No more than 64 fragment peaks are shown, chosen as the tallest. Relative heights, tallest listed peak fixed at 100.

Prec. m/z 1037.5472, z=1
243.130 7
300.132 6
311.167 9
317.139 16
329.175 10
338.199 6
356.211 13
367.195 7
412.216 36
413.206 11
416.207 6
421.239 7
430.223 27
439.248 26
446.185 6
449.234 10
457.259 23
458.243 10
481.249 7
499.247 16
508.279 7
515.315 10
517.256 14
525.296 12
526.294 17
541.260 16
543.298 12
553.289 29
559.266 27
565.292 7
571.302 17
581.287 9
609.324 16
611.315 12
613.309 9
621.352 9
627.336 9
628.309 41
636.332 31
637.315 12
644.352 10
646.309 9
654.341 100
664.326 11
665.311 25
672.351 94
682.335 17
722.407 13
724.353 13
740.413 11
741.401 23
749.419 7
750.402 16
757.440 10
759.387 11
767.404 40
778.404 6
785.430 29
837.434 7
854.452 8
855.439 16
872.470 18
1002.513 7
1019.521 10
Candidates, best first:
  EIITNTLSF [high, 99%]
Error: -4.0 ppm
Explained intensity: 51%
Bonds covered: 7 of 8
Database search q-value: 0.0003
Protein match: Thromboxane-A synthase (TBXAS1, P24557)
Location: 344-352
Taxon: Homo sapiens
Peaks accounted for: 243.130 b2, 311.167 internal-ITN-H2O, 317.139 internal-TNT, 329.175 internal-ITN, 356.211 b3, 416.207 internal-NTLS, 430.223 internal-ITNT, 439.248 b4-H2O, 449.234 y4-H2O, 457.259 b4, 553.289 b5-H2O, 571.302 b5, 581.287 y5, 644.352 a6, 654.341 b6-H2O, 664.326 y6-H2O, 665.311 y6-NH3, 672.351 b6, 682.335 y6, 757.440 a7, 778.404 y7-NH3, 785.430 b7, 854.452 b8-H2O, 855.439 b8-NH3, 872.470 b8, 1019.521 prec-H2O

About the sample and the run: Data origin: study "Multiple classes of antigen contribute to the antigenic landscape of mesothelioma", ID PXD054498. Source organism: Homo sapiens. Sample conditions: material: pleural effusion cells; clinical group: epithelioid malignant pleural mesothelioma; extract: HLA class I peptides (W6/32 immunoprecipitation). No protease digestion was performed before the peptides were measured. Instrument for these spectra: Bruker Daltonics timsTOF series.